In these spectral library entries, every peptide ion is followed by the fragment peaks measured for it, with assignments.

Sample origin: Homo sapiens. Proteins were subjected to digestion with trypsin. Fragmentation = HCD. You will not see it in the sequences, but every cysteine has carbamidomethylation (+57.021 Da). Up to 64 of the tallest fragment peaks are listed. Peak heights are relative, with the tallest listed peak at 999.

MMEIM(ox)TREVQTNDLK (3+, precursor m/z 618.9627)
102.055,44(Imm-E) 104.053,630(Imm-M) 120.081,153 129.102,363(y1-H2O) 130.086,239(y1-NH3) 136.075,194 142.068,191 147.113,515(y1)
157.096,66 169.132,75 187.089,747 190.071,105 197.127,72 199.180,245 201.086,65 215.084,40
215.138,109 227.175,41 229.081,88 235.092,603(a2) 260.196,468(y2) 261.089,119(int. ME) 263.087,312(b2) 310.174,81
314.097,39 331.123,78(int. TND) 391.205,91 392.130,130(b3) 500.228,73 590.310,99(y5) 643.831,94 669.334,44
675.834,266(y11++) 700.373,188 718.367,39(y6) 719.857,71 720.362,74 732.376,338(y12++) 755.891,82 756.368,45
757.452,40 758.411,232 764.899,610(y13-CH4SO++) 781.405,260 787.893,171(y13-H2O++) 788.382,102(y13-NH3++) 796.900,999(y13++) 805.873,43
806.380,92 822.384,42 830.419,382(y14-CH4SO++) 831.407,95 844.914,71 849.394,40 853.387,65 862.419,620(y14++)
877.926,139 921.458,114 961.522,101 1137.529,74 1269.590,44 1333.597,70 1334.574,86 1464.620,39
Match confidence: firm, 99%

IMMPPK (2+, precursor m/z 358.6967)
110.072,52 124.040,29 124.113,34 129.103,91(y1-H2O) 130.087,82(y1-NH3) 141.067,108 145.098,14 147.113,135(y1)
159.077,101 169.134,392 171.077,40 171.150,74 172.116,15 175.120,18 179.129,14 181.098,26
182.046,13 183.150,38 187.072,35 187.091,19 195.114,20(int. PP) 199.072,15 199.145,34 201.106,85(int. MP-CO)
201.125,21 211.145,16 213.124,32 217.138,359(a2) 219.080,26 226.156,49(y2-H2O) 228.135,25 229.101,83(int. MP)
235.094,26(int. MM-CO) 235.120,21 244.167,258(y2) 245.133,95(b2) 258.146,17 260.198,35 263.092,32(int. MM) 312.154,15
323.208,51(y3-H2O) 326.155,25(int. MPP) 330.195,18 341.220,999(y3) 354.700,14 389.245,24 444.213,15 454.250,33(y4-H2O)
472.261,296(y4) 476.299,30 488.312,14 494.310,19 577.347,15 585.330,26 602.353,19 603.300,145(y5)
614.390,19 625.351,17 641.345,13
Match confidence: firm, 99%

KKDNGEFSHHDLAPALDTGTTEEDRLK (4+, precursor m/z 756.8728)
288.202,99 394.253,76 397.207,319(int. DLAP) 416.300,73(y3) 437.226,314(y7-NH3++) 445.733,279(y7++) 496.251,107(y8++) 496.762,91
525.266,96 575.284,249(y10++) 576.781,261 590.780,82(b10++) 599.793,148 608.797,321 617.281,140 618.284,231
642.362,77(y5-H2O) 647.888,82 648.291,100(b11++) 648.798,138(b11++ M+1) 660.366,125(y5) 661.329,283(y18+++) 683.311,114 704.835,105(b12++)
705.315,84 725.091,148 725.333,119 726.355,87 733.333,93 740.356,999(b13++) 744.349,115 748.116,283
749.363,260 752.615,476(prec-NH3++++) 752.863,556(prec-NH3++++ M+1) 773.388,359(y14++) 785.384,108 789.405,370(y6) 824.397,620(b15++) 841.421,95
880.939,128(b16++) 881.437,410 890.454,607(y7) 917.768,97 921.417,86 922.961,144(y17++) 923.435,316(y25+++) 924.422,113
927.398,81 938.456,493(b17++) 942.457,248 966.466,240 967.134,86 989.479,94 991.491,302(y8) 1008.438,94
1030.515,90(y9-H2O) 1043.487,368(b9) 1048.521,265(y9) 1079.529,607 1149.583,200(y10) 1216.577,235 1264.591,148(y11) 1479.701,111(b13)
Match confidence: firm, 99%